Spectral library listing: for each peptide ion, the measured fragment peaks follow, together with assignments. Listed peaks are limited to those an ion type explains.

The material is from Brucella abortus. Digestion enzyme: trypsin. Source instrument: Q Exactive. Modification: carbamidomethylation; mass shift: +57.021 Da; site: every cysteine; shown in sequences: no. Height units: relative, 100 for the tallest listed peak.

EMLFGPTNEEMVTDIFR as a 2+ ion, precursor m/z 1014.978
120.082: 19 (imm. F)
175.120: 11 (y1+)
243.080: 4 (b2-H2O+)
261.091: 63 (b2+)
322.187: 11 (y2+)
356.165: 14 (b3-H2O+)
374.175: 26 (b3+)
435.273: 22 (y3+)
550.294: 10 (y4+)
651.349: 34 (y5+)
726.346: 16 (y12++)
745.851: 3 (y13-H2O++)
750.417: 27 (y6+)
754.859: 5 (y13++)
828.397: 4 (y14++)
881.457: 36 (y7+)
1010.501: 38 (y8+)
1139.538: 20 (y9+)
1236.554: 4 (y10-NH3+)
1253.595: 29 (y10+)
1354.620: 14 (y11+)
1451.684: 60 (y12+)
1490.706: 4 (y13-H2O+)
1491.671: 11 (y13-NH3+)
1508.710: 100 (y13+)
1655.758: 29 (y14+)
Conf.: confident

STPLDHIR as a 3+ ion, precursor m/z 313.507
161.092: 52 (a2+)
175.119: 44 (y1+)
189.088: 22 (b2+)
213.136: 21 (y3++)
270.649: 8 (y4++)
288.204: 30 (y2+)
318.185: 8 (y5-H2O++)
327.191: 22 (y5++)
375.718: 25 (y6++)
425.262: 100 (y3+)
540.289: 89 (y4+)
653.375: 94 (y5+)
Conf.: confident

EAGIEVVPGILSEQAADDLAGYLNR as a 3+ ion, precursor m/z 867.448
258.109: 14 (b3+)
268.167: 19 (internal-PGI)
402.249: 25 (y3+)
565.304: 16 (y4+)
622.333: 95 (y5+)
693.370: 69 (y6+)
698.372: 56 (b7+)
921.478: 59 (y8+)
951.974: 19 (y18++)
965.521: 17 (b10+)
1036.499: 27 (y9+)
1107.547: 100 (y10+)
1178.586: 50 (y11+)
1306.656: 18 (y12+)
Conf.: confident

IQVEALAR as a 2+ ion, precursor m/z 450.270
157.134: 9 (internal-AL-CO)
158.093: 2 (y1-NH3+)
175.119: 15 (y1+)
185.128: 5 (internal-AL)
201.087: 1 (internal-EA)
214.157: 2 (a2+)
225.124: 13 (b2-NH3+)
229.129: 5 (y2-NH3+)
242.150: 27 (b2+)
246.156: 7 (y2+)
300.156: 9 (internal-VEA)
314.172: 3 (internal-EAL)
341.218: 1 (b3+)
342.214: 4 (y3-NH3+)
359.241: 8 (y3+)
384.722: 17 (y7-H2O++)
385.217: 1 (y7-NH3++)
430.278: 24 (y4+)
541.313: 5 (y5-H2O+)
559.321: 41 (y5+)
658.389: 100 (y6+)
768.431: 3 (y7-H2O+)
769.422: 20 (y7-NH3+)
786.447: 22 (y7+)
Conf.: confident

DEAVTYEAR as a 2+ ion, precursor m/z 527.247
136.076: 2 (imm. Y)
143.118: 8 (internal-AV-CO)
158.092: 2 (y1-NH3+)
171.113: 2 (internal-AV)
217.083: 61 (a2+)
229.131: 2 (y2-NH3+)
237.125: 3 (internal-TY-CO)
245.078: 100 (b2+)
265.120: 2 (internal-TY)
272.160: 2 (internal-AVT)
298.103: 3 (b3-H2O+)
316.115: 49 (b3+)
375.197: 7 (y3+)
538.262: 26 (y4+)
621.302: 2 (y5-H2O+)
622.283: 3 (y5-NH3+)
639.311: 100 (y5+)
738.381: 50 (y6+)
809.412: 67 (y7+)
Conf.: confident